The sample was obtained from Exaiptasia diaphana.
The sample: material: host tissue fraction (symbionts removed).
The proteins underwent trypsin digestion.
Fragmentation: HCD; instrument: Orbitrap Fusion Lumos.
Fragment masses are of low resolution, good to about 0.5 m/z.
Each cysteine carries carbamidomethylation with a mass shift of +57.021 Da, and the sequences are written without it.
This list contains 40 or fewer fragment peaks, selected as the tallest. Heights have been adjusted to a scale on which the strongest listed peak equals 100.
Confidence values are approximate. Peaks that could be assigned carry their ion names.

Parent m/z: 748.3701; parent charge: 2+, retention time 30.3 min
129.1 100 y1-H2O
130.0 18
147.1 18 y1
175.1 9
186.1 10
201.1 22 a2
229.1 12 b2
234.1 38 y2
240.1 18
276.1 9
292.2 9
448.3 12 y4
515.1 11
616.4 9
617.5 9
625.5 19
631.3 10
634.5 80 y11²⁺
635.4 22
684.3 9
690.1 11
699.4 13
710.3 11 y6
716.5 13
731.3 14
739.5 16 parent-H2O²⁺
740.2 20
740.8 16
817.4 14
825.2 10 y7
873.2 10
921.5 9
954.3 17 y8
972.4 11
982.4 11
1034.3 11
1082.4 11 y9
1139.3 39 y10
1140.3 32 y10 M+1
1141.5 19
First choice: VEKGQEDFDTISK - almost certain, 99%
Molecular formula: C64H102N16O25; Precursor mass error: +3.6 ppm; Share of listed intensity explained: 56%; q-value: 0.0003; Measured neutral mass: 1494.726 Da; Order not fixed by the main ion series: V1-E2, F8-D9, T10-I11